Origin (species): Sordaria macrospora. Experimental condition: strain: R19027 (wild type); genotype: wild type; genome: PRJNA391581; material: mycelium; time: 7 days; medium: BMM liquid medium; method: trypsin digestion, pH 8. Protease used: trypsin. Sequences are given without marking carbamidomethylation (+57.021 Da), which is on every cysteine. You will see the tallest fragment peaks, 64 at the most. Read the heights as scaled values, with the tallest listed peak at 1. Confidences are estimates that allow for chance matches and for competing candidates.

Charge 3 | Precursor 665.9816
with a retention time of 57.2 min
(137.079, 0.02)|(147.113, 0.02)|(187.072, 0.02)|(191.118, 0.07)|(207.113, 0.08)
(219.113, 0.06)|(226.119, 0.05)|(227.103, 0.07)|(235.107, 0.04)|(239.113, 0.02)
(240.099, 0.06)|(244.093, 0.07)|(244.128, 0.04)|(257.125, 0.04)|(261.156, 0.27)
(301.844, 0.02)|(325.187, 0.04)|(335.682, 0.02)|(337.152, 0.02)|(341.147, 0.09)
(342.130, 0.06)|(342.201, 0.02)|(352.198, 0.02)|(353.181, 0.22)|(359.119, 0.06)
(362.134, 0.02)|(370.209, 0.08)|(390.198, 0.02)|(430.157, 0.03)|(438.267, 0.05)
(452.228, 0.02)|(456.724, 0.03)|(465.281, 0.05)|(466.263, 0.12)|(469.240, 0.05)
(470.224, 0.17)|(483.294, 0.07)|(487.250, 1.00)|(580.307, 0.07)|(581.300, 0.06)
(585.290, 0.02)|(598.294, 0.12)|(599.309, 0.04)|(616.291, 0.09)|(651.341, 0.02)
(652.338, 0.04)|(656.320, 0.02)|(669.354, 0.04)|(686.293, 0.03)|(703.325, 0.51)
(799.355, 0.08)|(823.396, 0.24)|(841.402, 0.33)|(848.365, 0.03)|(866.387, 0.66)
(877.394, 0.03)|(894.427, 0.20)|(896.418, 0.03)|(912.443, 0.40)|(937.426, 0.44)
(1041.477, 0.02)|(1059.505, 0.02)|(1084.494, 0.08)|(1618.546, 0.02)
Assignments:
y1 147.113
internal DA 187.072
internal AF-CO 191.118
internal AY-CO 207.113
internal AF 219.113
internal EP 227.103
internal AY 235.107
b2-H2O 239.113
b2-NH3 240.099
internal EN 244.093
y4 2+ 244.128
b2 257.125
y2 261.156
internal PEN 341.147
internal LID 342.201
b3-H2O 352.198
b3-NH3 353.181
internal DAGD 359.119
b3 370.209
y3 390.198
b4-H2O 465.281
b4-NH3 466.263
y4-H2O 469.240
y4-NH3 470.224
b4 483.294
y4 487.250
b5-H2O 580.307
y5 616.291
b6-H2O 651.341
b6 669.354
y6-NH3 686.293
y6 703.325
b8-H2O 823.396
b8 841.402
y7 866.387
b9-H2O 894.427
b9 912.443
y8 937.426
b10 1059.505
y9 1084.494
Possible peptides:
* QQLIDAGDAFAYSEPENK: 99%
Modifications: none; Molecular formula: C87H130N22O32; Calculated mass: 1994.9222 Da; Precursor error: +0.4 ppm; Intensity explained: 87%; Cleavages seen: 14 of 17; Protein's organism: Sordaria macrospora; Residues whose order the peaks leave open: D5-A6, G7-D8